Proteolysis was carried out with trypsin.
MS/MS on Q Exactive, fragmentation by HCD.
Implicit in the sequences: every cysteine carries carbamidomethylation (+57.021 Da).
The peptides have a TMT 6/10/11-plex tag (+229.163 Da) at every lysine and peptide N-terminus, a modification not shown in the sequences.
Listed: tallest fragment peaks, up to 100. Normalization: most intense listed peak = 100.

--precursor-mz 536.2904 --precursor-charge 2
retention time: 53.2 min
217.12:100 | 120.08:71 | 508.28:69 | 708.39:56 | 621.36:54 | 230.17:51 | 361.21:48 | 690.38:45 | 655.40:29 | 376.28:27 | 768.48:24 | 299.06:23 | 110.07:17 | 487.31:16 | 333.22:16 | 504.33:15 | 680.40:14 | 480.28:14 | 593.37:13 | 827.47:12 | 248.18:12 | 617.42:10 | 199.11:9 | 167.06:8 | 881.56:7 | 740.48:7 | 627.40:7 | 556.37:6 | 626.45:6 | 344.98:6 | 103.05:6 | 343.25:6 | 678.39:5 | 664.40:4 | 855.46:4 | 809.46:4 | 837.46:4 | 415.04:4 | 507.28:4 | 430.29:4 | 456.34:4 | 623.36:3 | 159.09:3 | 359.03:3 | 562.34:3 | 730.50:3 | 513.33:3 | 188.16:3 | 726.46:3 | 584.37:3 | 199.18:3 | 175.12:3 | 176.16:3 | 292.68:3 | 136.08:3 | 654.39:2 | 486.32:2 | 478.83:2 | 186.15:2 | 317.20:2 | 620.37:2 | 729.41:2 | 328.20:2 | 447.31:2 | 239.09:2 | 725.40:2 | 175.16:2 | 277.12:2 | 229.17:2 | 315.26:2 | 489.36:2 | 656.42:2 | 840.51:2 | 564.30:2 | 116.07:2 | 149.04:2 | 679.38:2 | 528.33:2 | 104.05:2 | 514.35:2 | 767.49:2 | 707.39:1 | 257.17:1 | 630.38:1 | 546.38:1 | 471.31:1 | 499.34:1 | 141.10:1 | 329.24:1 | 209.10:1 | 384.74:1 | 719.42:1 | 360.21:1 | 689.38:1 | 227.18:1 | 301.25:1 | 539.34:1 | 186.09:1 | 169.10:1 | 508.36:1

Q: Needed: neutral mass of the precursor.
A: 1070.566 Da, where the mass equals 2 times (m/z − 1.00728).

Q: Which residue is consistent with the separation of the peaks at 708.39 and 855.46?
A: A difference of 147.07 is observed; it matches phenylalanine (F), residue mass 147.07.

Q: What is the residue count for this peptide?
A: Residue count: 7.

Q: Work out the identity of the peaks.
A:
104.05 → M immonium
120.08 → F immonium
199.11 → y2-H2O
217.12 → y2
230.17 → whole tag
333.22 → a1
361.21 → b1
480.28 → a2
508.28 → b2
564.30 → y5
593.37 → a3
621.36 → b3
680.40 → a4
690.38 → b4-H2O
708.39 → b4
827.47 → a5
837.46 → b5-H2O
855.46 → b5

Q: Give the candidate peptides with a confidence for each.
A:
1. MFLSFPT (very likely, 85%)
2. anything else (long shot, 15%)